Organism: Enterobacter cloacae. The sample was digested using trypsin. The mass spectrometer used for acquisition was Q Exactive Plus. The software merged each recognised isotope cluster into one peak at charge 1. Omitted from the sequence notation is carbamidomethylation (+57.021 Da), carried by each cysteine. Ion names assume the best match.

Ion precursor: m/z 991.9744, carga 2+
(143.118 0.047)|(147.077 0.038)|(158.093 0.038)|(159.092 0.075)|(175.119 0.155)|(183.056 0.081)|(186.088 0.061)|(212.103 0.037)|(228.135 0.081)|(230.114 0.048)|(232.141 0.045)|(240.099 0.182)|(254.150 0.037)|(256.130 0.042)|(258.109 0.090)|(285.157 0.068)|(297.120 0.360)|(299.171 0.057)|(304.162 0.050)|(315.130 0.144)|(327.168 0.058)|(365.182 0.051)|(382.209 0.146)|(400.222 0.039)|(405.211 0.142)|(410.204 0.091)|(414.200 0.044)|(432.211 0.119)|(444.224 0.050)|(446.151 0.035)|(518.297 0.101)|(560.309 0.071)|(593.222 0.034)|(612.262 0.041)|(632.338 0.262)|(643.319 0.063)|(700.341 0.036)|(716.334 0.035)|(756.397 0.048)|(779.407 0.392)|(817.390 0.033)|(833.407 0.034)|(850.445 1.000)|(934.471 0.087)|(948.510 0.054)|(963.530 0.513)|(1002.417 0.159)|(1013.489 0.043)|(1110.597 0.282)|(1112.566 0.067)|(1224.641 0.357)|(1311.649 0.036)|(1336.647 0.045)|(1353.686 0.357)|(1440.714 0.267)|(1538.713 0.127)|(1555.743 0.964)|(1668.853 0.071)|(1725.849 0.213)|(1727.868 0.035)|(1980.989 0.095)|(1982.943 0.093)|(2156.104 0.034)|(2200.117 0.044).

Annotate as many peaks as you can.
y1 +R 175.119
y2 +E 304.162
y3 +T 405.211
y4 +L 518.297
y5 +N 632.338
y6 +F 779.407
y7 +A 850.445
y8 +I 963.530
y9 +F 1110.597
y10 +N 1224.641
y11 +E 1353.686
y12 +S 1440.714
y13 +N[Deamidated] 1555.743
y15 +GL 1725.849
b2 +EQ 258.109
b3 +G 315.130
y1-NH3 158.093
y11-NH3 1336.647
y13-NH3 1538.713
b2-H2O 240.099
b3-H2O 297.120
b4-H2O 410.204
b6-H2O 612.262
b9-H2O 1002.417
a2 230.114
prec 1982.943
internal QG 186.088
internal NL 228.135
internal QGL 299.171
internal QGLN[Deamidated] 414.200
internal N[Deamidated]SEN 446.151

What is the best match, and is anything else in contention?
EQGLN[Deamidated]SENFIAFNLTER
Reliability: very strong
Other candidates: -

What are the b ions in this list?
b2 and b3.

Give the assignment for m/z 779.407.
At m/z 779.407: y6, corresponding to the last 6 residues (FNLTER), charge 1+.

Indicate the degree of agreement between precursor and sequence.
Calculation gives m/z 991.9763, hence an error of -2.0 ppm.

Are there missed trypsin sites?
Missed sites: 0.